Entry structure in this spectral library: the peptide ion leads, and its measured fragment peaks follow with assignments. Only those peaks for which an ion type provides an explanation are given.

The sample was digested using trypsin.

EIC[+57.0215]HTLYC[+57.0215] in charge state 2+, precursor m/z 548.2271
225.117 / 0.05 b2-H2O+
342.107 / 0.26 y2+
522.208 / 0.23 b4-H2O+
540.219 / 0.25 b4+
623.252 / 0.46 b5-H2O+
641.269 / 0.05 b5+
675.290 / 0.11 y5-H2O+
736.339 / 1.00 b6-H2O+
754.363 / 0.11 b6+
853.319 / 0.09 y6+
917.411 / 0.11 b7+
Match probability: 98%

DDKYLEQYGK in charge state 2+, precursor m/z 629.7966
359.157 / 0.02 b3+
367.196 / 0.03 y3+
514.778 / 0.04 y8++
522.210 / 0.03 b4+
534.290 / 0.03 int. KYLE
572.277 / 0.17 y9++
607.267 / 0.01 y5-NH3+
620.795 / 0.06 precursor-H2O++
621.281 / 0.03 precursor-NH3++
624.306 / 0.04 y5+
737.373 / 0.17 y6+
892.397 / 0.01 b7+
900.456 / 0.06 y7+
1143.568 / 0.02 y9+
1258.586 / 1.00 precursor+
Match probability: 99%